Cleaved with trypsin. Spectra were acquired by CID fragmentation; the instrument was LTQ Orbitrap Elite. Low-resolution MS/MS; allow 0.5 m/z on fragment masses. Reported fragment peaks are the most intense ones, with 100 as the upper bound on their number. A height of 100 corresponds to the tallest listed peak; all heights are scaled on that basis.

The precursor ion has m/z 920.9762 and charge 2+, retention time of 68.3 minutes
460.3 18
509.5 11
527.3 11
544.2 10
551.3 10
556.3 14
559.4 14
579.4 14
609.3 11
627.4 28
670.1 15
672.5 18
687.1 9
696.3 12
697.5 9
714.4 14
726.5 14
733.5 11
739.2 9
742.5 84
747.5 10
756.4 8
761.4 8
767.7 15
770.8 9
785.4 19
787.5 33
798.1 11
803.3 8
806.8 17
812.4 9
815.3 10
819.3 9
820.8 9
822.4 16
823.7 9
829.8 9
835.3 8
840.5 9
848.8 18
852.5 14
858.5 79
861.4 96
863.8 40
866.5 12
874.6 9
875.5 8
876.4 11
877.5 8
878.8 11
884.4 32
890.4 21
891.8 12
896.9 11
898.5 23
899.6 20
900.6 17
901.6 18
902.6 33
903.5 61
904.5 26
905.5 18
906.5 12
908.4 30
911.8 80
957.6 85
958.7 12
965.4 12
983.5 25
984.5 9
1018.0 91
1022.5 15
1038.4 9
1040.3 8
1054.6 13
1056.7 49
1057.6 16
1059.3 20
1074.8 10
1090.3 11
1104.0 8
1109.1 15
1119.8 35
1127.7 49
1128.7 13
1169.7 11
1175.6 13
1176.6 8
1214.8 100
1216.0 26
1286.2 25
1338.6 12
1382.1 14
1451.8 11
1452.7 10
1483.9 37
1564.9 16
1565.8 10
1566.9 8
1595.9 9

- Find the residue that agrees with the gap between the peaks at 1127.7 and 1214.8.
  Taking the difference yields 87.1, in agreement with serine (S), residue mass 87.0.

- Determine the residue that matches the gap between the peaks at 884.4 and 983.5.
  Gap: 99.1 | Match: valine (V) | Residue mass: 99.1

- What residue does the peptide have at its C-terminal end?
  The residue is arginine (R).

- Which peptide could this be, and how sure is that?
  GAGGDPTASAVVADLVDVAR
Conf.: very high
Next best: none

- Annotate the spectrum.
  460.3 -> y4; 556.3 -> b7; 559.4 -> y5; 609.3 -> b8-H2O; 627.4 -> b8; 672.5 -> y6; 714.4 -> b9; 742.5 -> y15++; 785.4 -> b10; 787.5 -> y7; 840.5 -> y8-H2O; 858.5 -> y8; 866.5 -> b11-H2O; 884.4 -> b11; 911.8 -> p-H2O++; 957.6 -> y9; 958.7 -> y9 iso1; 983.5 -> b12; 984.5 -> b12 iso1; 1054.6 -> b13; 1056.7 -> y10; 1057.6 -> y10 iso1; 1127.7 -> y11; 1128.7 -> y11 iso1; 1169.7 -> b14; 1214.8 -> y12; 1216.0 -> y12 iso1; 1483.9 -> y15; 1595.9 -> b18

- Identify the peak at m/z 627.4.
  m/z 627.4, ion b8, the first 8 residues (GAGGDPTA), charge 1+.